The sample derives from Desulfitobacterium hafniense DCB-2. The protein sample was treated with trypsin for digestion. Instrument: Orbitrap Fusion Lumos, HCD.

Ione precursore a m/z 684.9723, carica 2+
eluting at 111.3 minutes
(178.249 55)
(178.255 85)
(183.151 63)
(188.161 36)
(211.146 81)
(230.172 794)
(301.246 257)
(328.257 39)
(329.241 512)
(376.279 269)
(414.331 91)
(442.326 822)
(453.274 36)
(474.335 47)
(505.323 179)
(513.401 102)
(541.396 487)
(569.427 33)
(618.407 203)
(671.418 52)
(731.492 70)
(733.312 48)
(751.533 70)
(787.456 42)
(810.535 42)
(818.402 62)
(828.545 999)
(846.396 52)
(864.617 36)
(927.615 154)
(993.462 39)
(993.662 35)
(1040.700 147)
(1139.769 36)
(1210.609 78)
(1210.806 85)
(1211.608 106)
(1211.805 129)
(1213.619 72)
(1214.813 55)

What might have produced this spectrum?
[+229.1629]-VLVPLLEK[+229.1629]
Estimated probability: 99%

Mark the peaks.
int(PL-CO) at 183.15, int(PL) at 211.15, intact tag at 230.17, a1 at 301.25, b1 at 329.24, y1 at 376.28, a2 at 414.33, b2 at 442.33, int(PLLE) at 453.27, y2 at 505.32, a3 at 513.40, b3 at 541.40, y3 at 618.41, y4 at 731.49, b5 at 751.53, y5-H2O at 810.54, y5 at 828.55, b6 at 864.62, y6 at 927.62, b7 at 993.66, y7 at 1040.70

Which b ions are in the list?
b1, b2, b3, b5, b6 and b7.

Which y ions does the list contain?
y1, y2, y3, y4, y5, y6 and y7.

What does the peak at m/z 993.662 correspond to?
The ion at m/z 993.662 is b7, corresponding to the first 7 residues (VLVPLLE), charge 1+.